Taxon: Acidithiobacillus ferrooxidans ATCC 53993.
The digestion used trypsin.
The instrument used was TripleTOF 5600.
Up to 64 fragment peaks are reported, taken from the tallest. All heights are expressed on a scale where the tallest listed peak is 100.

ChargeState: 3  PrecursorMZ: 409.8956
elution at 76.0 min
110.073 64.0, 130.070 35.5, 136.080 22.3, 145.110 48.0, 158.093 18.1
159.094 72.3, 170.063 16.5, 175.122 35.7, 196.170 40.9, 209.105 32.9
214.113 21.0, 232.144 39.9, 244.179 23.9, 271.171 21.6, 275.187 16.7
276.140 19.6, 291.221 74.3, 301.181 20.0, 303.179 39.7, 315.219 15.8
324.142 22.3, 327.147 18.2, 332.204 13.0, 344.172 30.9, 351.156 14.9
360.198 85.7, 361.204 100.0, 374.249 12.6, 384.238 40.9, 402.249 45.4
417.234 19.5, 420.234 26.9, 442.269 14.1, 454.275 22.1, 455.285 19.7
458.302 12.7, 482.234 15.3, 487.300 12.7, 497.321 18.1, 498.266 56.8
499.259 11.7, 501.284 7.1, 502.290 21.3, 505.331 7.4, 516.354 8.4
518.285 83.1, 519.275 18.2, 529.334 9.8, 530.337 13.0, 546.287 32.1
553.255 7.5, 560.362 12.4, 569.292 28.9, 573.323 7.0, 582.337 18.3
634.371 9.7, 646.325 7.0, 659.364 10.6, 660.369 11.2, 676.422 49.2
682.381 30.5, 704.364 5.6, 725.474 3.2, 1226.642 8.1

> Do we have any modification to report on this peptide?
Yes, it has an iTRAQ 4-plex tag on the N-terminus.

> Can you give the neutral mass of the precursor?
The calculation (m/z − 1.00728) × 3 returns 1226.665 Da.

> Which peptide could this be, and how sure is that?
(itraq4)-SAGWLAHWR - probable, 90%

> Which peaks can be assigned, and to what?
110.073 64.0 [immonium H], 130.070 35.5 [?], 136.080 22.3 [?], 145.110 48.0 [cleaved tag], 158.093 18.1 [y1-NH3]
159.094 72.3 [immonium W], 170.063 16.5 [?], 175.122 35.7 [?], 196.170 40.9 [?], 209.105 32.9 [?]
214.113 21.0 [?], 232.144 39.9 [b1], 244.179 23.9 [?], 271.171 21.6 [?], 275.187 16.7 [a2]
276.140 19.6 [?], 291.221 74.3 [?], 301.181 20.0 [?], 303.179 39.7 [b2], 315.219 15.8 [?]
324.142 22.3 [?], 327.147 18.2 [?], 332.204 13.0 [a3], 344.172 30.9 [y2-NH3], 351.156 14.9 [?]
360.198 85.7 [b3], 361.204 100.0 [y2], 374.249 12.6 [?], 384.238 40.9 [?], 402.249 45.4 [?]
417.234 19.5 [?], 420.234 26.9 [?], 442.269 14.1 [?], 454.275 22.1 [?], 455.285 19.7 [?]
458.302 12.7 [?], 482.234 15.3 [?], 487.300 12.7 [?], 497.321 18.1 [?], 498.266 56.8 [y3]
499.259 11.7 [?], 501.284 7.1 [?], 502.290 21.3 [?], 505.331 7.4 [?], 516.354 8.4 [?]
518.285 83.1 [a4], 519.275 18.2 [?], 529.334 9.8 [?], 530.337 13.0 [?], 546.287 32.1 [b4]
553.255 7.5 [?], 560.362 12.4 [?], 569.292 28.9 [y4], 573.323 7.0 [?], 582.337 18.3 [?]
634.371 9.7 [?], 646.325 7.0 [?], 659.364 10.6 [b5], 660.369 11.2 [?], 676.422 49.2 [?]
682.381 30.5 [y5], 704.364 5.6 [?], 725.474 3.2 [?], 1226.642 8.1 [?]

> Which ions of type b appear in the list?
b1, b2, b3, b4 and b5.